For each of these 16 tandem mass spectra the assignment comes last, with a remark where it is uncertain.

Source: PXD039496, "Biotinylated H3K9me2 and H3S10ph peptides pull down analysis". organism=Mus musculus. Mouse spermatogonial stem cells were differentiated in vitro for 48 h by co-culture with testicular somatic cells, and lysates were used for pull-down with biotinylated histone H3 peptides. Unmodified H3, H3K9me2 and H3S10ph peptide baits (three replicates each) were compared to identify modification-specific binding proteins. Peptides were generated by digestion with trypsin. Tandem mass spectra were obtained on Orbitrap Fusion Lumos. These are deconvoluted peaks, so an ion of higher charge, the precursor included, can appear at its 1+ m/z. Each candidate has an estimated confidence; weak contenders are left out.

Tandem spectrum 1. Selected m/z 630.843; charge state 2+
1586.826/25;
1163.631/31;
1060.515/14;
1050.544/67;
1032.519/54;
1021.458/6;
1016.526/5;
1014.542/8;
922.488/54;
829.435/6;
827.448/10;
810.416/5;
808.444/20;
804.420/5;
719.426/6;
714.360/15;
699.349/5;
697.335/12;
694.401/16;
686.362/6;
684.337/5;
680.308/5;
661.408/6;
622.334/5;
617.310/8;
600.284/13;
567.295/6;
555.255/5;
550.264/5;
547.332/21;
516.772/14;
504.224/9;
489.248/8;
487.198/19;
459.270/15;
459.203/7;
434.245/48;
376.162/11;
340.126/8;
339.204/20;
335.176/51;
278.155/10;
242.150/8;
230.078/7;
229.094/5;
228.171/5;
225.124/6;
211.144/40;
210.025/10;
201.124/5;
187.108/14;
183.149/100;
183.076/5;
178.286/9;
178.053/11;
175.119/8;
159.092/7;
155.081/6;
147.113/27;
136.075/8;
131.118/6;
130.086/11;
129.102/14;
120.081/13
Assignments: 147.113 is y1 +K, 278.155 is y2 +M, 335.176 is y3 +G, 434.245 is y4 +V, 547.332 is y5 +I, 694.401 is y6 +F, 808.444 is y7 +N, 922.488 is y8 +N, 1050.544 is y9 +Q, 1163.631 is y10 +L, 211.144 is b2 +PL, 339.204 is b3 +Q, 567.295 is b5 +NN, 714.360 is b6 +F, 827.448 is b7 +I, 129.102 is y1-18, 130.086 is y1-17, 550.264 is b5-17, 697.335 is b6-17, 810.416 is b7-17, 183.149 is a2, 686.362 is a6, 622.334 is p-17^2, 229.094 is NN internal, 242.150 is LQ internal, 376.162 is NNF internal, 489.248 is NNFI internal, 504.224 is QNNF internal, 120.081 is F immonium
Candidate: PLQNNFIVGMK 99%
Theoretical neutral mass: 1259.6696 Da
Matched intensity: 65%
Cleavages seen: 10 of 10

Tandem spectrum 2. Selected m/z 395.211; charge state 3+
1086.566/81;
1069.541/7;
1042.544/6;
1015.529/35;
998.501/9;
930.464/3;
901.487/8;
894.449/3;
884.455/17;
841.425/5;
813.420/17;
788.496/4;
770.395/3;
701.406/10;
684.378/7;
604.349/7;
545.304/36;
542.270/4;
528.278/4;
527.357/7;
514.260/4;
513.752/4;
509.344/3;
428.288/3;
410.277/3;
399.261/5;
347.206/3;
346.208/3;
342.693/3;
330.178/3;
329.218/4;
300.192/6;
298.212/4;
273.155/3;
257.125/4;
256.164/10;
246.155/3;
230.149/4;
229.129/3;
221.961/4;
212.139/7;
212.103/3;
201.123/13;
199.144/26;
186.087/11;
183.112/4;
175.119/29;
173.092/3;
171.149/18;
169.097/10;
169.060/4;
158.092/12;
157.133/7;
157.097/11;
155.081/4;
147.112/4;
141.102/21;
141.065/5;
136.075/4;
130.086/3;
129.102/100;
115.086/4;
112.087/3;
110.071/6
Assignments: 175.119 is y1 +R, 246.155 is y2 +A, 347.206 is y3 +T, 545.304 is y5 +PT, 273.155 is y5^2, 701.406 is y6 +R, 901.487 is y8 +AE, 1015.529 is y9 +N, 1086.566 is y10 +A, 169.097 is b2 +PA, 158.092 is y1-17, 229.129 is y2-17, 330.178 is y3-17, 528.278 is y5-17, 684.378 is y6-17, 342.693 is y6-17^2, 813.420 is y7-17, 884.455 is y8-17, 998.501 is y9-17, 1069.541 is y10-17, 141.102 is a2, 155.081 is TA-18 internal, 173.092 is TA internal, 186.087 is AN internal, 257.125 is ANA internal, 112.087 is R-17 immonium
Candidate: PANAERPTTAR 99%
Theoretical neutral mass: 1182.6105 Da
Matched intensity: 52%
Cleavages seen: 8 of 10

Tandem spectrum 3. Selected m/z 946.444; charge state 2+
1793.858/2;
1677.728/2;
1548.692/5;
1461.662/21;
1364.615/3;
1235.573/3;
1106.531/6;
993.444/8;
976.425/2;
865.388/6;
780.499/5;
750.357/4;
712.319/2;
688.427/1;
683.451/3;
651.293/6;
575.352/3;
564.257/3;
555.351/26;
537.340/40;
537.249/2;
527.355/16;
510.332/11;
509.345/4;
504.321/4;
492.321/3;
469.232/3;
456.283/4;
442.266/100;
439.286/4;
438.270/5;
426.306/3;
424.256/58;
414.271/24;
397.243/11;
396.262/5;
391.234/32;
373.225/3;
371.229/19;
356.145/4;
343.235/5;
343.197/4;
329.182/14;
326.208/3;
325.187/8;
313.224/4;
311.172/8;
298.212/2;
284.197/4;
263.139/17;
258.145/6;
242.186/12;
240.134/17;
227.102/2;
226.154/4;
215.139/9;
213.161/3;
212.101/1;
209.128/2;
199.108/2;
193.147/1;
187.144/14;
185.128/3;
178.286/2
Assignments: 564.257 is y4, 651.293 is y5 +S, 750.357 is y6 +V, 865.388 is y7 +D, 993.444 is y8 +Q, 1106.531 is y9 +I, 1235.573 is y10 +E, 1364.615 is y11 +E, 1461.662 is y12 +P, 1548.692 is y13 +S, 1677.728 is y14 +E, 215.139 is b2 +TL, 976.425 is y8-17, 187.144 is a2
Candidate: TLESPEEIQDVSC(+57.02)AWK 90%
Theoretical neutral mass: 1890.8669 Da
Matched intensity: 15%
Cleavages seen: 11 of 15
Termini: one end was not made by the enzyme

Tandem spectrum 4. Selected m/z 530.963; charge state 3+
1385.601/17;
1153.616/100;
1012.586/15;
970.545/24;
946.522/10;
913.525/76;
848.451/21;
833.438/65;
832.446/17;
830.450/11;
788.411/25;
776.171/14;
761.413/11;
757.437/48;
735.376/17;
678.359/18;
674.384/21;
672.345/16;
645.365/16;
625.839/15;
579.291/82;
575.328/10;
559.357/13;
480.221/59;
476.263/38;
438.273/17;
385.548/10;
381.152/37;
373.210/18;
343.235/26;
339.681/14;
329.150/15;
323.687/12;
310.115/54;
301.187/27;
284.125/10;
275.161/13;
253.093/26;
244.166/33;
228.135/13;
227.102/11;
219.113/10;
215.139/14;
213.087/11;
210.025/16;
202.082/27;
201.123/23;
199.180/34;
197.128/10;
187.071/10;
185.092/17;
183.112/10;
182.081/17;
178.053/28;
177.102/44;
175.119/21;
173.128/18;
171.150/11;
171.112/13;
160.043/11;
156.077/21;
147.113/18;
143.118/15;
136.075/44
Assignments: 147.113 is y1 +K, 244.166 is y2 +P, 171.112 is y3^2 +P, 438.273 is y4 +P, 757.437 is y6 +YR, 913.525 is y8 +GV, 1012.586 is y9 +V, 310.115 is b2 +(+57.02)-DH, 381.152 is b3 +A, 480.221 is b4 +V, 579.291 is b5 +V, 678.359 is b6 +V, 339.681 is b6^2, 735.376 is b7 +G, 1153.616 is b10 +VYR, 625.839 is b11^2 +P, 476.263 is GVYR internal, 136.075 is Y immonium
Candidate: (+57.02)-DHAVVVGVYRPPPK 35% or DH(+57.02)AVVVGVYRPPPK 35% or D(+57.02)HAVVVGVYRPPPK 5%
The fragments leave the site open.

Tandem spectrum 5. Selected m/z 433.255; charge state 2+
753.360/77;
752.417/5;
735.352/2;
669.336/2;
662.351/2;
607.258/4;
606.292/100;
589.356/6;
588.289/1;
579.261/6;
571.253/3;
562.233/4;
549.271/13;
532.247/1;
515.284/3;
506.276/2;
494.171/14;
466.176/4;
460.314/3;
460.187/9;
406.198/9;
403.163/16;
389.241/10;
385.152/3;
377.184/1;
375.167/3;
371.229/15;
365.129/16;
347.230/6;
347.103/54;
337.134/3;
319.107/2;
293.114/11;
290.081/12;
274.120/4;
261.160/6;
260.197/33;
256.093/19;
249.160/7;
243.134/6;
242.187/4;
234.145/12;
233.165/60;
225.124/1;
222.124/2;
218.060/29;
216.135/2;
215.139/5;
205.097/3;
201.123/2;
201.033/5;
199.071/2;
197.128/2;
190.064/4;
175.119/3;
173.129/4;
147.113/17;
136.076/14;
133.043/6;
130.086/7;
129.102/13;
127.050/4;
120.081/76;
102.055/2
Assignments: 147.113 is y1 +K, 234.145 is y2 +S, 347.230 is y3 +I, 460.314 is y4 +L, 589.356 is y5 +E, 752.417 is y6 +Y, 406.198 is b3 +IYE, 129.102 is y1-18, 130.086 is y1-17, 216.135 is y2-18, 249.160 is a2, 102.055 is E immonium, 136.076 is Y immonium
Candidate: IYELISK 90%
Theoretical neutral mass: 864.4957 Da
Matched intensity: 13%
Cleavages seen: 6 of 6
Termini: one end was not made by the enzyme

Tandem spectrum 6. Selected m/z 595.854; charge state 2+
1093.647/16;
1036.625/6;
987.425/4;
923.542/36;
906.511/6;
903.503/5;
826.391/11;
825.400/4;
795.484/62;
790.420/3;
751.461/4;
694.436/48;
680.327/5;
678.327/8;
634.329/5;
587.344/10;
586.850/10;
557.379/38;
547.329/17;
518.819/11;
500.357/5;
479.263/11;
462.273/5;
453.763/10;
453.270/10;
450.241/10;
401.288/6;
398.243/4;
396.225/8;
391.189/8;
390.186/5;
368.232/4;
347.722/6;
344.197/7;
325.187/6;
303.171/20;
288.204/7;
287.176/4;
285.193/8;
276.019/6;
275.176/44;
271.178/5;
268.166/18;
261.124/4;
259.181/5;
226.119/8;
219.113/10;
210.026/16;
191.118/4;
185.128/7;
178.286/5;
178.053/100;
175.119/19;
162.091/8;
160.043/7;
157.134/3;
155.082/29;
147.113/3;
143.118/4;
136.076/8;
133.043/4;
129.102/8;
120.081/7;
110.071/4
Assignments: 175.119 is y1 +R, 288.204 is y2 +I, 401.288 is y3 +I, 500.357 is y4 +V, 557.379 is y5 +G, 694.436 is y6 +H, 347.722 is y6^2, 795.484 is y7 +T, 398.243 is y7^2, 923.542 is y8 +Q, 462.273 is y8^2, 1036.625 is y9 +L, 518.819 is y9^2, 1093.647 is y10 +G, 547.329 is y10^2, 155.082 is b2 +PG, 268.166 is b3 +L, 396.225 is b4 +Q, 634.329 is b6 +TH, 790.420 is b8 +GV, 903.503 is b9 +I, 271.178 is y2-17, 906.511 is y8-17, 453.270 is y8-18^2, 453.763 is y8-17^2, 479.263 is b5-18, 368.232 is a4, 586.850 is p-18^2, 587.344 is p-17^2, 110.071 is H immonium
Candidate: PGLQTHGVIIR 99%
Theoretical neutral mass: 1189.6931 Da
Matched intensity: 54%
Cleavages seen: 10 of 10

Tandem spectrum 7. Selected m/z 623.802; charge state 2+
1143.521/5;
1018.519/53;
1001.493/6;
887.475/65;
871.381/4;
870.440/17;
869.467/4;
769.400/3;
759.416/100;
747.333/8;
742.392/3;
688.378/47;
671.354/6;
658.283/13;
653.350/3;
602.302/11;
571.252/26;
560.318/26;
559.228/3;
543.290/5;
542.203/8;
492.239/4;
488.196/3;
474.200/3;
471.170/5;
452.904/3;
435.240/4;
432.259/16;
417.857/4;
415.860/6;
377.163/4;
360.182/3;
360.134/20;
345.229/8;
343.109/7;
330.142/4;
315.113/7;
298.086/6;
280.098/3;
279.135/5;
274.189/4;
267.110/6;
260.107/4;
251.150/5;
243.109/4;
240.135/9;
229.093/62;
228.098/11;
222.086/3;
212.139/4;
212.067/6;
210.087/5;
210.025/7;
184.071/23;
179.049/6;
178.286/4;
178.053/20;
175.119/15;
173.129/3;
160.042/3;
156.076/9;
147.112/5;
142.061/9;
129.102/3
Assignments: 175.119 is y1 +R, 274.189 is y2 +V, 345.229 is y3 +A, 432.259 is y4 +S, 560.318 is y5 +Q, 688.378 is y6 +Q, 759.416 is y7 +A, 887.475 is y8 +Q, 1018.519 is y9 +M, 229.093 is b2 +(+57.02)-GN, 360.134 is b3 +M, 488.196 is b4 +Q, 559.228 is b5 +A, 543.290 is y5-17, 671.354 is y6-17, 742.392 is y7-17, 869.467 is y8-18, 870.440 is y8-17, 435.240 is y8-18^2, 1001.493 is y9-17, 212.067 is b2-17, 343.109 is b3-17, 471.170 is b4-17, 542.203 is b5-17, 260.107 is MQ internal
Candidate: (+57.02)-GNMQAQQSAVR 40%

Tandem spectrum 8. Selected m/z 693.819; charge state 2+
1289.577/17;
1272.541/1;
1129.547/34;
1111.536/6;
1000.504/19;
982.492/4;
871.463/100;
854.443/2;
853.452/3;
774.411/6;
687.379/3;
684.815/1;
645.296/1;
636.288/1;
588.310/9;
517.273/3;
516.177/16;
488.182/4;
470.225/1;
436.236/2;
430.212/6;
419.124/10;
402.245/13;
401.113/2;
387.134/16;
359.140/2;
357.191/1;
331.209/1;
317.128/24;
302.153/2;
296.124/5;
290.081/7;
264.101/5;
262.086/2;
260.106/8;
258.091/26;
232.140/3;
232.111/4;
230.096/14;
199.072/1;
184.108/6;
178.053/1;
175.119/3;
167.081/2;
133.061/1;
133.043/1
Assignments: 175.119 is y1 +R, 232.140 is y2 +G, 331.209 is y3 +V, 402.245 is y4 +A, 517.273 is y5 +D, 588.310 is y6 +A, 687.379 is y7 +V, 774.411 is y8 +S, 871.463 is y9 +P, 436.236 is y9^2, 1000.504 is y10 +E, 1129.547 is y11 +E, 1289.577 is y12 +C(+57.02), 645.296 is y12^2, 258.091 is b2 +PC(+57.02), 387.134 is b3 +E, 516.177 is b4 +E, 853.452 is y9-18, 854.443 is y9-17, 982.492 is y10-18, 1111.536 is y11-18, 1272.541 is y12-17, 636.288 is y12-18^2, 230.096 is a2, 359.140 is a3, 488.182 is a4, 684.815 is p-18^2, 262.086 is C(+57.02)E-28 internal, 290.081 is C(+57.02)E internal, 401.113 is C(+57.02)EE-18 internal, 419.124 is C(+57.02)EE internal, 470.225 is PSVAD internal, 133.043 is C(cam) immonium
Candidate: PC(+57.02)EEPSVADAVGR 99%
Theoretical neutral mass: 1385.6245 Da
Matched intensity: 84%
Cleavages seen: 12 of 12

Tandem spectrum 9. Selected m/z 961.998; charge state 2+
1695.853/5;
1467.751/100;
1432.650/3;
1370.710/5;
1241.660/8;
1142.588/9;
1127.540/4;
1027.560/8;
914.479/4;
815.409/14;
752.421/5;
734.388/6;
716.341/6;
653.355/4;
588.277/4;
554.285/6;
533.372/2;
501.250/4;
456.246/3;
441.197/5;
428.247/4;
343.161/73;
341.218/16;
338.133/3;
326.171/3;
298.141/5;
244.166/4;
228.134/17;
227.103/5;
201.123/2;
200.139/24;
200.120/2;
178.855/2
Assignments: 244.166 is y2 +PK, 341.218 is y3 +P, 501.250 is y4 +C(+57.02), 588.277 is y5 +S, 716.341 is y6 +Q, 815.409 is y7 +V, 914.479 is y8 +V, 1027.560 is y9 +L, 1142.588 is y10 +D, 1241.660 is y11 +V, 1370.710 is y12 +E, 1467.751 is y13 +P, 1695.853 is y15 +DI, 228.134 is b2 +(+57.02)-GL, 343.161 is b3 +D, 456.246 is b4 +I, 200.139 is a2, 227.103 is PE internal, 326.171 is DIP internal, 441.197 is PEVD internal, 554.285 is PEVDL internal, 653.355 is PEVDLV internal
Candidate: (+57.02)-GLDIPEVDLVVQSC(+57.02)PPK 70%

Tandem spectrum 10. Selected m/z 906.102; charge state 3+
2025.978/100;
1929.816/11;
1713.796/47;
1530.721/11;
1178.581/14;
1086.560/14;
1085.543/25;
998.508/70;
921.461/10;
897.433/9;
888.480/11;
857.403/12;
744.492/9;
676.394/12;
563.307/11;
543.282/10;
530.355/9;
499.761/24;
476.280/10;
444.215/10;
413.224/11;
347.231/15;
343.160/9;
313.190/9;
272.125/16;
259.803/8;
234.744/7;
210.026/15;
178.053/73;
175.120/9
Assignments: 175.120 is y1 +R, 998.508 is y9, 499.761 is y9^2, 1085.543 is y10 +S, 1713.796 is y16, 857.403 is y16^2, 2025.978 is y19 +PSK, 272.125 is b3-18, 343.160 is b4-18, 444.215 is b5-18, 313.190 is PSK internal
Candidate: TSTATIDPSKPSPESMSPNSSHTLSR isolated at M+1 90%
Theoretical neutral mass: 2714.2817 Da
Matched intensity: 55%
Cleavages seen: 5 of 25

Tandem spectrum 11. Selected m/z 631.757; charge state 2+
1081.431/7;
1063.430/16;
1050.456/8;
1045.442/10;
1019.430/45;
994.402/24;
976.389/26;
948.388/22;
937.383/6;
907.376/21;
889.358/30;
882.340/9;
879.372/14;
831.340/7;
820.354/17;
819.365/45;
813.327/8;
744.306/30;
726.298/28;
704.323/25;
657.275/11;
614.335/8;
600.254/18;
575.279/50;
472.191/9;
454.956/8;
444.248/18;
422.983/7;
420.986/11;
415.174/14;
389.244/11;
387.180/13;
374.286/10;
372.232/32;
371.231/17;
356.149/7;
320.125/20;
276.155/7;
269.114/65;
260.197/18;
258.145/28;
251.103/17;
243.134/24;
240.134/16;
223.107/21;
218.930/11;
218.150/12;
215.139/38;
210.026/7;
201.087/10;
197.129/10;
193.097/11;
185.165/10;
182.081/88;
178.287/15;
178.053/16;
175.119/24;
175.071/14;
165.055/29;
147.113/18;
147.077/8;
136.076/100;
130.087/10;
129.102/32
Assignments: 182.081 is y1 +Y, 269.114 is y2 +S, 356.149 is y3 +S, 415.174 is b4, 472.191 is b5 +G, 600.254 is b6 +Q, 657.275 is b7 +G, 744.306 is b8 +S, 907.376 is b9 +Y, 994.402 is b10 +S, 1081.431 is b11 +S, 251.103 is y2-18, 726.298 is b8-18, 889.358 is b9-18, 976.389 is b10-18, 1063.430 is b11-18, 193.097 is a2, 387.180 is a4, 879.372 is a9, 136.076 is Y immonium
Candidate: GYGHGQGSYSSY 99%
Theoretical neutral mass: 1261.5000 Da
Matched intensity: 41%
Cleavages seen: 8 of 11
Termini: one end was not made by the enzyme

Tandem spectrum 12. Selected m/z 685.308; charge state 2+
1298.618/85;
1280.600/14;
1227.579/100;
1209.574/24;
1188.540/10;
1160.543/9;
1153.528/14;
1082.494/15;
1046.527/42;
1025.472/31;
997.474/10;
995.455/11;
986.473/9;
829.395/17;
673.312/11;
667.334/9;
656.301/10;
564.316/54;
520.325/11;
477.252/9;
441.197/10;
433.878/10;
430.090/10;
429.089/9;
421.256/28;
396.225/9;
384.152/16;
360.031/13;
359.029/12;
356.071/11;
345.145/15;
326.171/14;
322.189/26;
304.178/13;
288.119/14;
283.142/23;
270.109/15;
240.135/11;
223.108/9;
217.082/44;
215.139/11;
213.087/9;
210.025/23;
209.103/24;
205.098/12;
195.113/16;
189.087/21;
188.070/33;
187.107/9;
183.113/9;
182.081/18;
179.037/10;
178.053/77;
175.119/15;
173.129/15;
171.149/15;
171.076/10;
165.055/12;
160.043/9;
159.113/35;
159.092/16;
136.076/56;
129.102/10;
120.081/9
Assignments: 182.081 is y1 +Y, 345.145 is y2 +Y, 995.455 is y8, 1082.494 is y9 +S, 1153.528 is y10 +A, 217.082 is b2 +TD, 288.119 is b3 +A, 1025.472 is b10, 1188.540 is b11 +Y, 270.109 is b3-18, 189.087 is a2, 997.474 is a10, 1160.543 is a11, 120.081 is F immonium, 136.076 is Y immonium
Candidate: TDASTAHPPFYY 75%

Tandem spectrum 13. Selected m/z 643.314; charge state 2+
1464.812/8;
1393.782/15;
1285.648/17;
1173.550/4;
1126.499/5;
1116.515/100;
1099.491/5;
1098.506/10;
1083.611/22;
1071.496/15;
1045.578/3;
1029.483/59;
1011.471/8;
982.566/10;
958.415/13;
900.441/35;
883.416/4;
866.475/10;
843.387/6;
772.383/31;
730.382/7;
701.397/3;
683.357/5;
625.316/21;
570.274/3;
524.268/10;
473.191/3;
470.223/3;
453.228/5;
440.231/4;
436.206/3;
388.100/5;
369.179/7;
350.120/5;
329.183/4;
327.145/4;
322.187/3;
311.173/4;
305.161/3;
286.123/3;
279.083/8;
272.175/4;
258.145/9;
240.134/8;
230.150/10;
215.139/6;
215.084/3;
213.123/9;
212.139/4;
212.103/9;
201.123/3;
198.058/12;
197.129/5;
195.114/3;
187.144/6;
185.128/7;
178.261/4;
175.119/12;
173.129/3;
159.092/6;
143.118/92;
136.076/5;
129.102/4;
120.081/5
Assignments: 175.119 is y1 +R, 570.274 is y4 +MTY, 683.357 is y5 +I, 843.387 is y6 +C(+57.02), 958.415 is y7 +D, 1071.496 is y8 +L, 215.139 is b2 +IT, 197.129 is b2-18, 187.144 is a2, 136.076 is Y immonium
Candidate: ITLDC(+57.02)IMTYR 85%
Theoretical neutral mass: 1284.6206 Da
Matched intensity: 10%
Cleavages seen: 6 of 9

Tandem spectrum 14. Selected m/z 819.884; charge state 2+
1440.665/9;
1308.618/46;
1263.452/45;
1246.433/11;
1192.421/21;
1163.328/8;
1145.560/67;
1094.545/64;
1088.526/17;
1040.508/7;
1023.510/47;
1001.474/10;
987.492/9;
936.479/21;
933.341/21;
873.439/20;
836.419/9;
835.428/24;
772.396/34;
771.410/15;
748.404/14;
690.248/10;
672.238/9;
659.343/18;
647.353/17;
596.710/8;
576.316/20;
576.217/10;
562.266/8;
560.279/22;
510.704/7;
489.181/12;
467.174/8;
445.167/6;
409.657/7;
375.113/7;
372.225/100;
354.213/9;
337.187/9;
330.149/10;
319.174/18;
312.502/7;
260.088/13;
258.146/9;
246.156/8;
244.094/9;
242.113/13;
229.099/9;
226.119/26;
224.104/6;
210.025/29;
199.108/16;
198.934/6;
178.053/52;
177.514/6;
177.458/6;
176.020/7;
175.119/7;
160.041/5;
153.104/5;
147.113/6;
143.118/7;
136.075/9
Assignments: 147.113 is y1 +K, 372.225 is y3 +PQ, 576.316 is y5 +GF, 647.353 is y6 +A, 748.404 is y7 +T, 835.428 is y8 +S, 936.479 is y9 +T, 1023.510 is y10 +S, 1094.545 is y11 +A, 260.088 is b3 +DSG, 375.113 is b4 +D, 258.146 is y2-17, 354.213 is y3-18, 244.094 is GDA internal
Candidate: DSGDAVASTSTAGFPQK 99%
Theoretical neutral mass: 1637.7533 Da
Matched intensity: 33%
Cleavages seen: 11 of 16
Termini: one end was not made by the enzyme

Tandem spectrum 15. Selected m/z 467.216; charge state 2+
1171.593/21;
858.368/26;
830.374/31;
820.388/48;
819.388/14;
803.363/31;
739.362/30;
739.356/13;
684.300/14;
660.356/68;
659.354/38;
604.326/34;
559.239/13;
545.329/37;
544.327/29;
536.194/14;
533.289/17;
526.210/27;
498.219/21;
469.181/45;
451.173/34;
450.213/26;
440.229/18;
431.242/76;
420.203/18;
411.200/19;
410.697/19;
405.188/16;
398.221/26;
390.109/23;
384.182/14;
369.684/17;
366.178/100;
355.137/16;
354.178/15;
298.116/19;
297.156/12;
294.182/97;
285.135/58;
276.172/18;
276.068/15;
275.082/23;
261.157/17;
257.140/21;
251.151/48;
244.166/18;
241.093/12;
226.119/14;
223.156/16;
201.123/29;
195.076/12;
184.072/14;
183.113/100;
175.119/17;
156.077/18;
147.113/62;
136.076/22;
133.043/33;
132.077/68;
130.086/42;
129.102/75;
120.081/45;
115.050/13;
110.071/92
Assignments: 147.113 is y1 +K, 294.182 is y2 +F, 431.242 is y3 +H, 544.327 is y4 +L, 659.354 is y5 +D, 819.388 is y6 +C(+57.02), 275.082 is b2 +NC(+57.02), 390.109 is b3 +D, 129.102 is y1-18, 130.086 is y1-17, 276.172 is y2-18, 366.178 is DLH internal, 398.221 is LHF internal, 526.210 is C(+57.02)DLH internal, 110.071 is H immonium, 120.081 is F immonium, 133.043 is C(cam) immonium
Candidate: NC(+57.02)DLHFK 99%
Theoretical neutral mass: 932.4174 Da
Matched intensity: 40%
Cleavages seen: 6 of 6
Termini: one end was not made by the enzyme

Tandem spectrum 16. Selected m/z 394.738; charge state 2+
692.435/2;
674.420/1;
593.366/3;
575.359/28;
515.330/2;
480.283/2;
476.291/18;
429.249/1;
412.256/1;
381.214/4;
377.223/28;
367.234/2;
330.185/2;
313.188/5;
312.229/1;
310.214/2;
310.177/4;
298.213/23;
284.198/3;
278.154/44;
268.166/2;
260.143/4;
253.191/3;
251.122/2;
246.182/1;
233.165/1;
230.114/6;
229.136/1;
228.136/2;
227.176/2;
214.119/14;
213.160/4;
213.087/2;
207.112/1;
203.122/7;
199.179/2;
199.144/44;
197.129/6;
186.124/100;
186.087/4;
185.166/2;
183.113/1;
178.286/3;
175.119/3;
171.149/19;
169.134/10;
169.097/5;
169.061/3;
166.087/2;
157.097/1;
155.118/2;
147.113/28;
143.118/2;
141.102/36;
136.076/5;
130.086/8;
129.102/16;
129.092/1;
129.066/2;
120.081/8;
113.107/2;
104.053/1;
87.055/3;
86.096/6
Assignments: 147.113 is y1 +K, 278.154 is y2 +M, 377.223 is y3 +V, 476.291 is y4 +V, 575.359 is y5 +V, 214.119 is b2 +(+57.02)-GV, 313.188 is b3 +V, 412.256 is b4 +V, 129.102 is y1-18, 130.086 is y1-17, 260.143 is y2-18, 87.055 is a1, 186.124 is a2, 171.149 is VV-28 internal, 199.144 is VV internal, 298.213 is VVV internal, 330.185 is VVM internal, 104.053 is M immonium
Candidate: (+57.02)-GVVVVMK 70%